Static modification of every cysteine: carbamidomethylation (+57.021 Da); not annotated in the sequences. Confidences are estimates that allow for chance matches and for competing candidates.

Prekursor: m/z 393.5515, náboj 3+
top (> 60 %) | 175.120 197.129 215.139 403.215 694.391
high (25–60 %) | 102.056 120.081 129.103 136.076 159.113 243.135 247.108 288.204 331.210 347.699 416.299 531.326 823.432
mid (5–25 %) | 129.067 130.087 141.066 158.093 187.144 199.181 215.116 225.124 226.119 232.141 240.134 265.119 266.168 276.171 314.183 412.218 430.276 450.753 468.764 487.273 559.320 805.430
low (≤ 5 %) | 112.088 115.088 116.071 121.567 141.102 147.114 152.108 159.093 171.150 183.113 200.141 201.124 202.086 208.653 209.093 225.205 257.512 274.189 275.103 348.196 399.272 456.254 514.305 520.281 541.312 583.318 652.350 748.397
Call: ELIEYDKLR
Reliability: 99%
Calculated mass: 1177.6343 Da | Error: -1.4 ppm | Explained intensity: 59% | Backbone bonds with an ion: 7 of 8 | Protein: Alpha-actinin-4 (ACTN4, O43707) | Location: 208-216 | Measured neutral mass: 1177.633 Da | Order not shown by the fragments: E1-L2
Peaks accounted for:
ion	m/z
y1	175.120
y2	288.204
y3	416.299
y3^2	208.653
y4	531.326
y4^2	266.168
y5	694.391
y5^2	347.699
y6	823.432
y6^2	412.218
y7^2	468.764
b2	243.135
y1-NH3	158.093
y3-NH3	399.272
y3-NH3^2	200.141
y6-H2O	805.430
y6-H2O^2	403.215
b2-H2O	225.124
a1	102.056
a2	215.139
int YDKL	520.281
Imm-R-NH3	112.088
Imm-Y	136.076

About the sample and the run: Taxon: Homo sapiens. Enzymatic digestion was performed using trypsin. The mass spectrometer used was Q Exactive, with HCD as the fragmentation method.